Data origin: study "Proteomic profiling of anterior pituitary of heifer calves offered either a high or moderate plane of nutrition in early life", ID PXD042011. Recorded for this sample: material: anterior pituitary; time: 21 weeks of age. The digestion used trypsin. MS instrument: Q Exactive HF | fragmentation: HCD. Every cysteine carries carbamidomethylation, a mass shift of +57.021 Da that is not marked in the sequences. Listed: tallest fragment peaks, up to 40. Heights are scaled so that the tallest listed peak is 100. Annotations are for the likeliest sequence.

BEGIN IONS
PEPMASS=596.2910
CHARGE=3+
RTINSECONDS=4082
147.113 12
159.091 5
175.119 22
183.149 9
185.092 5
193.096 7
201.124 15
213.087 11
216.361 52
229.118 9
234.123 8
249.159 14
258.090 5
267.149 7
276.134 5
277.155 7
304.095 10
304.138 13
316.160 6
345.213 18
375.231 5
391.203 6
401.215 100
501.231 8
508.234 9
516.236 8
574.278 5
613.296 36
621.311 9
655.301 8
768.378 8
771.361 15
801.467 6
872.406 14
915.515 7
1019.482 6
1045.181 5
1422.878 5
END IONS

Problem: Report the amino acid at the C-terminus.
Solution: R, that is, arginine.

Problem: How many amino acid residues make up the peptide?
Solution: A total of 15 residues.

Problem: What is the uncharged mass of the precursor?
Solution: 1785.851 Da [(m/z − 1.00728) × 3].

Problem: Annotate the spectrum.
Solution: 175.119 y1, 183.149 a2, 185.092 PD-CO internal, 213.087 PD internal, 258.090 PC internal, 401.215 y3, 501.231 y9-H2O 2+, 508.234 PCIH internal, 516.236 y4, 613.296 y5, 621.311 b5, 655.301 PCIHF internal, 768.378 b6, 771.361 y7, 872.406 y8, 1019.482 y9

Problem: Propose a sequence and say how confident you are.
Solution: LPCIHFFTGTPDPER (prob. 98%)

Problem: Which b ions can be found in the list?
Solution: b5 and b6.